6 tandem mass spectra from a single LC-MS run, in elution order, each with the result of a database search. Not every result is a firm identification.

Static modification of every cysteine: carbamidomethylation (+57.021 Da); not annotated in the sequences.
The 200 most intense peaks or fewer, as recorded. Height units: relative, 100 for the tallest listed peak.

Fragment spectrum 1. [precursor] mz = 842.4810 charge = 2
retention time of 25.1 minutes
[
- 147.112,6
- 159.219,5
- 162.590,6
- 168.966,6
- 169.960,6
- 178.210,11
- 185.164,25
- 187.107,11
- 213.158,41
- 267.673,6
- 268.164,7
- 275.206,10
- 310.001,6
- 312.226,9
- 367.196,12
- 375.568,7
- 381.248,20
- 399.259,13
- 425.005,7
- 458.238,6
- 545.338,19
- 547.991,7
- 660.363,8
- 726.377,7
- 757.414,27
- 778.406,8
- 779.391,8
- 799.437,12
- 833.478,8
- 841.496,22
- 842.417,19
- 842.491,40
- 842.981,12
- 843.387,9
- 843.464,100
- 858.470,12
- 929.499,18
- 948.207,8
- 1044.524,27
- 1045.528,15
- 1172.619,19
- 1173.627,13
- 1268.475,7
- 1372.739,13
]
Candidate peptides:
1) IVVSIKDATPN[Deamidated]GNVKK - 0.99
Share of listed intensity explained: 48%; Observed mass: 1682.947 Da
Labelled peaks:
| m/z | ion |
|---|---|
| 213.158 | b2 |
| 757.414 | y7 |
| 1044.524 | y10 |
| 185.164 | a2 |
| 381.248 | b4-H2O |
| 1172.619 | y11 |
| 545.338 | y5 |
| 929.499 | y9 |
| 1045.528 | y10 isotope |
| 399.259 | b4 |
| 1173.627 | y11 isotope |
| 1372.739 | y13 |
| 858.470 | y8 |
| 187.107 | internal-VS |
| 275.206 | y2 |
| 312.226 | b3 |
| 833.478 | precursor-H2O 2+ |
| 660.363 | y6 |
| 147.112 | y1 |

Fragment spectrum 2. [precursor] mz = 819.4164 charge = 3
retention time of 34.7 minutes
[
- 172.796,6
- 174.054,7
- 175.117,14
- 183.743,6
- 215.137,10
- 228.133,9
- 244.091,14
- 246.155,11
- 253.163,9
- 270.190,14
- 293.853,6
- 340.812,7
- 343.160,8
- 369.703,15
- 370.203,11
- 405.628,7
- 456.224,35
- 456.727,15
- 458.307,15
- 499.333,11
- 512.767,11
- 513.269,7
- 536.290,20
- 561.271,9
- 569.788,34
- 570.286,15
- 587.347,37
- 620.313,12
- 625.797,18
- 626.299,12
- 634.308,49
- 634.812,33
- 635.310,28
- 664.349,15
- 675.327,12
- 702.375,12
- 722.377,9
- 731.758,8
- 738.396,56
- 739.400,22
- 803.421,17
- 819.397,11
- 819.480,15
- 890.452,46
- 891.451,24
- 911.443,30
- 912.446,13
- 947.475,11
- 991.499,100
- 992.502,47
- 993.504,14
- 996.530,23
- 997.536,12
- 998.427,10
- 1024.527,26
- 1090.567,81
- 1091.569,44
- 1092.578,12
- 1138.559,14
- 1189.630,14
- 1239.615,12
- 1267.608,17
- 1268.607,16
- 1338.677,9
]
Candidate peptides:
1) IRHEQGW[Trp->Kynurenin]INEVVTSTDELVAR - 0.90
Share of listed intensity explained: 80%; Observed mass: 2455.227 Da
Labelled peaks:
| m/z | ion |
|---|---|
| 991.499 | y9 |
| 1090.567 | y10 |
| 634.308 | b10 2+ |
| 992.502 | y9 isotope |
| 890.452 | y8 |
| 1091.569 | y10 isotope |
| 587.347 | y5 |
| 456.224 | b7 2+ |
| 569.788 | b9 2+ |
| 634.812 | b10 2+ isotope |
| 911.443 | b7 |
| 635.310 | b10 2+ 2nd isotope |
| 1024.527 | b8 |
| 891.451 | y8 isotope |
| 996.530 | a8 |
| 536.290 | b4 |
| 625.797 | b10-NH3 2+ |
| 1267.608 | b10 |
| 803.421 | y7 |
| 1268.607 | b10 isotope |
| 458.307 | y4 |
| 664.349 | b5 |
| 456.727 | b7 2+ isotope |
| 570.286 | b9 2+ isotope |
| 270.190 | b2 |
| 1189.630 | y11 |
| 244.091 | internal-NE |
| 993.504 | y9 2nd isotope |
| 175.117 | y1 |
| 1138.559 | b9 |
| 912.446 | b7 isotope |
| 626.299 | b10-NH3 2+ isotope |
| 1239.615 | a10 |
| 1092.578 | y10 2nd isotope |
| 675.327 | b11-NH3 2+ |
| 997.536 | a8 isotope |
| 702.375 | y6 |
| 512.767 | b8 2+ |
| 246.155 | y2 |
| 561.271 | b9-NH3 2+ |
| 253.163 | b2-NH3 |
| 228.133 | internal-IN |
| 343.160 | internal-NEV |
| 513.269 | b8 2+ isotope |

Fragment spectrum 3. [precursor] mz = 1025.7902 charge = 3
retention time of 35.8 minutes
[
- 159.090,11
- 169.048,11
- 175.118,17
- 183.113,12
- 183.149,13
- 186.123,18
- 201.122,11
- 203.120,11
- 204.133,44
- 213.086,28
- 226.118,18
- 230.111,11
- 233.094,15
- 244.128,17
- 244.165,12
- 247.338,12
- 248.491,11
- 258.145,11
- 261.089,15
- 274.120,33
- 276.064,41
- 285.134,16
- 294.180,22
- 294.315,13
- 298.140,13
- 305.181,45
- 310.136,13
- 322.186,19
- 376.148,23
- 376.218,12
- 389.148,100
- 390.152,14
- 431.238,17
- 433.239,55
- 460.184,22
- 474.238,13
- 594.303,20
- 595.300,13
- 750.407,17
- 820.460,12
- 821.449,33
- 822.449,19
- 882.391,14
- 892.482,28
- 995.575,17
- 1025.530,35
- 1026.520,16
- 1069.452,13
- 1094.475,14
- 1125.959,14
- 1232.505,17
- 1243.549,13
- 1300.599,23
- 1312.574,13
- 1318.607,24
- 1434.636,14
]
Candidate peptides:
1) ICDLADKYDAMVM[Oxidation]VDECHAAGFIGATGK isolated at M+1 - 0.45
2) ICDLADKYDAM[Oxidation]VMVDECHAAGFIGATGK isolated at M+1 - 0.40
The doubt is over which residue is modified.
Observed mass: 3074.349 Da (M+1 peak)
Labelled peaks, taking the likeliest candidate:
| m/z | ion |
|---|---|
| 389.148 | b3 |
| 433.239 | y5 |
| 305.181 | y3 |
| 204.133 | y2 |
| 276.064 | internal-CD |
| 821.449 | y9 |
| 274.120 | b2 |
| 892.482 | y10 |
| 1318.607 | y13 |
| 1300.599 | y13-H2O |
| 460.184 | internal-CDLA |
| 822.449 | y9 isotope |
| 186.123 | y2-H2O |
| 750.407 | y8 |
| 244.128 | internal-DK |
| 1094.475 | b9 |
| 390.152 | b3 isotope |
| 1312.574 | b23-H2O 2+ |
| 376.218 | y4 |
| 230.111 | internal-GAT |

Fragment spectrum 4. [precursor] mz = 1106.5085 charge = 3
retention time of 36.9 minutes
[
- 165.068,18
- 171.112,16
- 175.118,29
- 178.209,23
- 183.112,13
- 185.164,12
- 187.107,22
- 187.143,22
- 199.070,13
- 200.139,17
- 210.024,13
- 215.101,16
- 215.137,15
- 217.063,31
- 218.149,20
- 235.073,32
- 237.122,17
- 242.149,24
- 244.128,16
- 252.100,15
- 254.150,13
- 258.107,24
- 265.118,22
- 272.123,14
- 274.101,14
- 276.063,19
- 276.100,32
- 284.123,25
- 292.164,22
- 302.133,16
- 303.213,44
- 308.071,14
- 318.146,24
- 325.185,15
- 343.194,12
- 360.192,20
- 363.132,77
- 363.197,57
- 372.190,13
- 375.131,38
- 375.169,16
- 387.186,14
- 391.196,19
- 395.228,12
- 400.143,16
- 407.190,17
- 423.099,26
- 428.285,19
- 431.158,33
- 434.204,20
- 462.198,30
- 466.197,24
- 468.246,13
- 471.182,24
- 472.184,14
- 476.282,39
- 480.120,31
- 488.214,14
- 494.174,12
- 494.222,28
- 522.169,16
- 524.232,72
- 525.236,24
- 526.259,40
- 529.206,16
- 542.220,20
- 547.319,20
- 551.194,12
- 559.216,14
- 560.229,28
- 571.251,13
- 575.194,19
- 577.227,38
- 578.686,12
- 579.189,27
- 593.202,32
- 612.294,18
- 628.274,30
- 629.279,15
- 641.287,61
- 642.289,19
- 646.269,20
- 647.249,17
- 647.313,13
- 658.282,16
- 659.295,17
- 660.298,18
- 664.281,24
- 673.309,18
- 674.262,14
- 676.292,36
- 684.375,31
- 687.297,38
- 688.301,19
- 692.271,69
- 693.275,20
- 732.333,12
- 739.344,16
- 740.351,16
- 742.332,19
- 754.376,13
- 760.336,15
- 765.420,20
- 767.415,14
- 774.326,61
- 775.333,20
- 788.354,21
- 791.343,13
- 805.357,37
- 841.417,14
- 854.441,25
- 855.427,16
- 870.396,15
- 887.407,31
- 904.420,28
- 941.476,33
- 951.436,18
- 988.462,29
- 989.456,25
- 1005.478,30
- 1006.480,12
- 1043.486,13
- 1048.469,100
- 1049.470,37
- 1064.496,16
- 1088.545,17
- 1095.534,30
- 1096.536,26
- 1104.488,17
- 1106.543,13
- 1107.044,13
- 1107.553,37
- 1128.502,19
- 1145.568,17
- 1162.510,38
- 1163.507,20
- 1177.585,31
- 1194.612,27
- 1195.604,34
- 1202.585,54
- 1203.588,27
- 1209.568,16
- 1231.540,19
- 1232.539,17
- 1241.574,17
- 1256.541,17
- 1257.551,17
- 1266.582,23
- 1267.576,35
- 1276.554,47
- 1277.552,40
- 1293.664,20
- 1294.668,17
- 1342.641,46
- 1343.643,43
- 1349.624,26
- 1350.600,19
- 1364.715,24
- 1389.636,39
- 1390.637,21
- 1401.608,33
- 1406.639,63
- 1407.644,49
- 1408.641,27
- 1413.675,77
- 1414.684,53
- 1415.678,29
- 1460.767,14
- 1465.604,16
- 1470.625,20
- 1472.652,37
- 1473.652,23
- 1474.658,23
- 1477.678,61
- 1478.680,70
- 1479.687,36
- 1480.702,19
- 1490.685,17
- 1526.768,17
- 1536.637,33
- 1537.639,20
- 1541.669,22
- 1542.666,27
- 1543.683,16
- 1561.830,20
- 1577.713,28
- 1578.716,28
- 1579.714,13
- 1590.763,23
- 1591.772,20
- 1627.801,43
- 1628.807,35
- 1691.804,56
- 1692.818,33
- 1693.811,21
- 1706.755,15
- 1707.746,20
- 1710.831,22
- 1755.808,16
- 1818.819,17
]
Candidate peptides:
1) LGM[Oxidation]CDVIVSGGSEAAVTIAGM[Dioxidation]GGFSSMHALSTR - 0.20
2) LGM[Oxidation]CDVIVSGGSEAAVTIAGMGGFSSM[Dioxidation]HALSTR - 0.15
The doubt is over which residue is modified.
Observed mass: 3316.504 Da
Labelled peaks, taking the likeliest candidate:
| m/z | ion |
|---|---|
| 1048.469 | b10 |
| 692.271 | b6 |
| 363.197 | y3 |
| 476.282 | y4 |
| 1049.470 | b10 isotope |
| 805.357 | b7 |
| 593.202 | b5 |
| 684.375 | y6 |
| 628.274 | b6-CH4SO |
| 175.118 | y1 |
| 904.420 | b8 |
| 1542.666 | y15 isotope |
| 318.146 | b3 |
| 1541.669 | y15 |
| 547.319 | y5 |
| 693.275 | b6 isotope |
| 1470.625 | y14 |
| 575.194 | b5-H2O |
| 171.112 | b2 |
| 1755.808 | y17 |
| 529.206 | b5-CH4SO |
| 629.279 | b6-CH4SO isotope |
| 674.262 | b6-H2O |
| 254.150 | b3-CH4SO |

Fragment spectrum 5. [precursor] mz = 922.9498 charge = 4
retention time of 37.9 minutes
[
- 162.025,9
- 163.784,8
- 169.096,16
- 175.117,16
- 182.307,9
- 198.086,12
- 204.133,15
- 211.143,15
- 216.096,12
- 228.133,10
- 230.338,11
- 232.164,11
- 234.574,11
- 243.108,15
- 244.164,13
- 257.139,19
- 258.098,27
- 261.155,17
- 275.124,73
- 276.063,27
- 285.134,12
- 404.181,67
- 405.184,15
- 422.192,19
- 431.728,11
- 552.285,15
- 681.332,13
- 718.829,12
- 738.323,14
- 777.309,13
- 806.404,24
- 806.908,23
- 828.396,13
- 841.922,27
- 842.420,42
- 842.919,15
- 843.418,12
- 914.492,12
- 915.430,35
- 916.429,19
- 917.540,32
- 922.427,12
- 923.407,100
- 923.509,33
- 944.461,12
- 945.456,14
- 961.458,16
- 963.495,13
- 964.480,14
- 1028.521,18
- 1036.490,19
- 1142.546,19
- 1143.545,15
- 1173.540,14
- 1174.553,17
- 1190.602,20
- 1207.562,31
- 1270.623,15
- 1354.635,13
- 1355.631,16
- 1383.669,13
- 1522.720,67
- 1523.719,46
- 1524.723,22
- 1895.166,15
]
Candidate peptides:
1) HHFPVDFVGHPLIDAIQNQPAFNEAAFREENK isolated at M+1 - 0.45
2) HHFPVDFVGHPLIDAIQN[Deamidated]QPAFNEAAFREENK - 0.30
3) HHFPVDFVGHPLIDAIQ[Deamidated]NQPAFNEAAFREENK - 0.05
4) HHFPVDFVGHPLIDAIQNQ[Deamidated]PAFNEAAFREENK - 0.05
Deamidation and a 13C precursor both add about 1 Da.
Observed mass: 3687.770 Da (M+1 peak)
Labelled peaks, taking the likeliest candidate:
| m/z | ion |
|---|---|
| 275.124 | b2 |
| 404.181 | b3-H2O |
| 1522.720 | y13 |
| 1523.719 | y13 isotope |
| 842.420 | b15 2+ isotope |
| 1207.562 | y10 |
| 841.922 | b15 2+ |
| 806.404 | b14 2+ |
| 806.908 | b14 2+ isotope |
| 1524.723 | y13 2nd isotope |
| 257.139 | internal-HF-CO |
| 1036.490 | b9 |
| 422.192 | b3 |
| 261.155 | y2 |
| 1174.553 | b10 isotope |
| 961.458 | b8-H2O |
| 169.096 | internal-PA |
| 1355.631 | y11 isotope |
| 842.919 | b15 2+ 2nd isotope |
| 243.108 | internal-QN |
| 211.143 | internal-PL |
| 405.184 | b3-H2O isotope |
| 964.480 | y8 |
| 1173.540 | b10 |
| 1354.635 | y11 |
| 843.418 | b15 2+ 3rd isotope |
| 285.134 | internal-HF |

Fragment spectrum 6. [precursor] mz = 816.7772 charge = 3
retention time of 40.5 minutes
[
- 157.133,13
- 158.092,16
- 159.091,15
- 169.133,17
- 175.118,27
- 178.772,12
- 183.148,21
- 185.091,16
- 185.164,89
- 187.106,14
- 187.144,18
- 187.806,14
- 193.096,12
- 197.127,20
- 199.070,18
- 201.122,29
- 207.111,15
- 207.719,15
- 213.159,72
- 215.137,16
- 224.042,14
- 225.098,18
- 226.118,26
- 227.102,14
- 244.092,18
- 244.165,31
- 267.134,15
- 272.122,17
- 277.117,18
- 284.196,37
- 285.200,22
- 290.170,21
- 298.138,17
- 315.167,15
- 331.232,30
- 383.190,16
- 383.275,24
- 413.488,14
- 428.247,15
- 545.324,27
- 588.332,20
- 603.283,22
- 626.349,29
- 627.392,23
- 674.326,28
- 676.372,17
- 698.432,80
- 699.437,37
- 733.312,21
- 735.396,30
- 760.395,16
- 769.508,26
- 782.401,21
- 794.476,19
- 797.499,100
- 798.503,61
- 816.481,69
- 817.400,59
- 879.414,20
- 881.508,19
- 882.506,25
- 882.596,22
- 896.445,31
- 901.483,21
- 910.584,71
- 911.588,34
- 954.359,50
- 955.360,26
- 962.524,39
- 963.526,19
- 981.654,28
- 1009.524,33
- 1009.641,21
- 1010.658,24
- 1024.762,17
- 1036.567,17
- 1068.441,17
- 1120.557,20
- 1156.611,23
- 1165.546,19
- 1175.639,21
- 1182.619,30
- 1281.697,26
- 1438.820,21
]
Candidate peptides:
1) RLIPFAVLVGDQEINSNSYALK isolated at M+1 - 0.90
Share of listed intensity explained: 33%; Observed mass: 2447.310 Da (M+1 peak)
Labelled peaks:
| m/z | ion |
|---|---|
| 797.499 | b7 |
| 698.432 | b6 |
| 910.584 | b8 |
| 798.503 | b7 isotope |
| 284.196 | internal-AVL |
| 699.437 | b6 isotope |
| 911.588 | b8 isotope |
| 1009.524 | y9 |
| 896.445 | y8 |
| 331.232 | y3 |
| 981.654 | a9 |
| 769.508 | a7 |
| 383.275 | b3 |
| 627.392 | b5 |
| 782.401 | y7 |
| 1009.641 | b9 |
| 1120.557 | y10-H2O |
| 879.414 | y8-NH3 |
| 272.122 | internal-VGD |
| 383.190 | y7-NH3 2+ |
| 315.167 | internal-INS |

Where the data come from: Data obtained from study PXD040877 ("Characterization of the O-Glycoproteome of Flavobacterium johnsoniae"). The sample originates from Flavobacterium johnsoniae UW101. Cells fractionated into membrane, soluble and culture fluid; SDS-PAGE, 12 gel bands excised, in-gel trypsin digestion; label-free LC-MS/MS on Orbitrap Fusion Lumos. The protease used was trypsin. The data come from Orbitrap Fusion Lumos.